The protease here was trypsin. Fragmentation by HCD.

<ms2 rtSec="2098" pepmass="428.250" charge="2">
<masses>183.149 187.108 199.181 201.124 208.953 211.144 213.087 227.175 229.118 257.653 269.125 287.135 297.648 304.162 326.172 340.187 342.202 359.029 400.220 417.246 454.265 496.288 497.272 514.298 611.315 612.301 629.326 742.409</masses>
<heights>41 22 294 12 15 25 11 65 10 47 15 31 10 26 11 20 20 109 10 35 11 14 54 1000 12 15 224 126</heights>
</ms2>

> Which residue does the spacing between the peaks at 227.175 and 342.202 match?
The residue mass of aspartate (D) is 115.027, which matches the gap of 115.027.

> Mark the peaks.
ion	m/z
y2 +ER	304.162
y3 +I	417.246
y4 +P	514.298
y4²⁺	257.653
y5 +D	629.326
y6 +L	742.409
b2 +IL	227.175
b3 +D	342.202
y2-NH3	287.135
y3-NH3	400.220
y4-H2O	496.288
y4-NH3	497.272
y5-H2O	611.315
y5-NH3	612.301
a2	199.181
internal-PI-CO	183.149
internal-LD-CO	201.124
internal-PI	211.144
internal-DP	213.087
internal-LD	229.118
internal-LDP	326.172
internal-PIE	340.187

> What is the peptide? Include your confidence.
ILDPIER 99%

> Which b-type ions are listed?
b2 and b3.

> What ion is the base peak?
That's y4 at m/z 514.298, in other words the last 4 residues (PIER), charge 1+.